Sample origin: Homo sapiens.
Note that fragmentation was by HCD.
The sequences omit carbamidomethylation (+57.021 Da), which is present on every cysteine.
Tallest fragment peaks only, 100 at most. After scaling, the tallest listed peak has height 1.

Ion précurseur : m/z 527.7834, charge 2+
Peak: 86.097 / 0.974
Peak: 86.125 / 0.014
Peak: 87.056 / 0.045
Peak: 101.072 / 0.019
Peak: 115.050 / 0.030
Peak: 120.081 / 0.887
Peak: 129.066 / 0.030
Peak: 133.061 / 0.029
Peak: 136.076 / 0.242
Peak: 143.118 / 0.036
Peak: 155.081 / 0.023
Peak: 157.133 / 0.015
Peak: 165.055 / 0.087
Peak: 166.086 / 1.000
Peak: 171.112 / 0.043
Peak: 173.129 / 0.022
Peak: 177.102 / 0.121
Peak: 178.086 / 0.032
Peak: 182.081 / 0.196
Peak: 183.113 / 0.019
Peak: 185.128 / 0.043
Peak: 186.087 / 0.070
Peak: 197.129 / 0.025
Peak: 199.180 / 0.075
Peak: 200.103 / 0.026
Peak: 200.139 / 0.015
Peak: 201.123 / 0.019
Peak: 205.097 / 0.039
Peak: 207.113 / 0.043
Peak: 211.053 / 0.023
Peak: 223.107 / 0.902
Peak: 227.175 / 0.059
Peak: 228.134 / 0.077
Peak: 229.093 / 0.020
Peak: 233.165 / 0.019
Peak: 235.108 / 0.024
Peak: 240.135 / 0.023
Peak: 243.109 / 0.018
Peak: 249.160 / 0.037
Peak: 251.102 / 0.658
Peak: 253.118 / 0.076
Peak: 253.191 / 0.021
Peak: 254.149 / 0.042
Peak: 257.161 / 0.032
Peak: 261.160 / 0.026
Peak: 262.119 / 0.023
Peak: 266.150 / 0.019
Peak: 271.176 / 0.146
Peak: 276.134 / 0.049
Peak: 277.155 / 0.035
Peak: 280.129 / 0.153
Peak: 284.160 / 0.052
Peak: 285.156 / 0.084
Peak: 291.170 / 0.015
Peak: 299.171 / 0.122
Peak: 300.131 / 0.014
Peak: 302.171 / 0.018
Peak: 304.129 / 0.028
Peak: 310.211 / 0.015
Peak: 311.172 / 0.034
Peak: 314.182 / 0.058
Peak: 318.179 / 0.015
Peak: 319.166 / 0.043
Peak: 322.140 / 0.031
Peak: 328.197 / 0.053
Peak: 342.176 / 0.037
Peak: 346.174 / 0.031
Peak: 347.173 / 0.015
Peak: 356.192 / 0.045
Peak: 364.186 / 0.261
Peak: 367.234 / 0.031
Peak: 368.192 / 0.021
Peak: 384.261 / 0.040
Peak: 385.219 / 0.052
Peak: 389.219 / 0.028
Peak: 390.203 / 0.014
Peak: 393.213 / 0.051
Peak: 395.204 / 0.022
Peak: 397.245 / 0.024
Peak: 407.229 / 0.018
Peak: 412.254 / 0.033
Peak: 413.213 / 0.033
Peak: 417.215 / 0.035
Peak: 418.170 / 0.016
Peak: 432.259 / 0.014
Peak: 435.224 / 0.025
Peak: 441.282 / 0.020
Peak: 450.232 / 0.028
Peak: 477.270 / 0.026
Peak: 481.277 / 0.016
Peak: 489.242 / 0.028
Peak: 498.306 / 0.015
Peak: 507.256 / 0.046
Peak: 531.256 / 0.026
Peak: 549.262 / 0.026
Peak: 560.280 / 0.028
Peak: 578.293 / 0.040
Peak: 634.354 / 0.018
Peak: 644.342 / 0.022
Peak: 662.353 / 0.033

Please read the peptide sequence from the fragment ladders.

The neutral mass calculated from the precursor m/z 527.7834 and charge 2+ is 1053.552 Da.

The y series goes from the C-terminus, and its starting value is water plus a proton (19.018):
y1 166.086: +147.068 = F
y2 223.107: +57.021 = G
y3 280.129: +57.022 = G
y4 393.213: +113.084 = L/I
y5 450.232: +57.019 = G
y6 507.256: +57.024 = G
y7 578.293: +71.037 = A
From the final y ion to the whole peptide (MH+): 476.27 = an open gap

b fragments, read from the N-terminus, starting with one proton (1.007):
b2 251.102: +250.095 = a gap that could be S + Y
b3 364.186: +113.084 = L/I
b4 477.270: +113.084 = L/I
b ion 662.353: +185.083 = a gap that could be A + N, or G + Q

From these steps alone: [gap 250.095]LLAGGLGGF. L stands for leucine or isoleucine, which have the same mass.

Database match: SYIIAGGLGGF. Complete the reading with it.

250.095 Da is SY, whose residues add up to 250.095.
Peptide mass: 1053.549 Da (calculated).

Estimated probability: 0.99
Ion assignments: 86.097 = immonium L/I, 87.056 = int GG-CO, 101.072 = int AG-CO, 115.050 = int GG, 120.081 = immonium F, 129.066 = int AG, 136.076 = immonium Y, 143.118 = int GL-CO, 157.133 = int IA-CO, 166.086 = y1, 171.112 = int GL, 185.128 = int IA, 186.087 = int AGG, 199.180 = int II-CO, 205.097 = y2-H2O, 223.107 = y2, 227.175 = int II, 228.134 = int GGL, 249.160 = int YI-CO, 251.102 = b2, 262.119 = y3-H2O, 277.155 = int YI, 280.129 = y3, 285.156 = int GGLG, 299.171 = int IAGG, 346.174 = b3-H2O, 364.186 = b3, 393.213 = y4, 450.232 = y5, 477.270 = b4, 507.256 = y6, 578.293 = y7, 634.354 = a7, 644.342 = b7-H2O, 662.353 = b7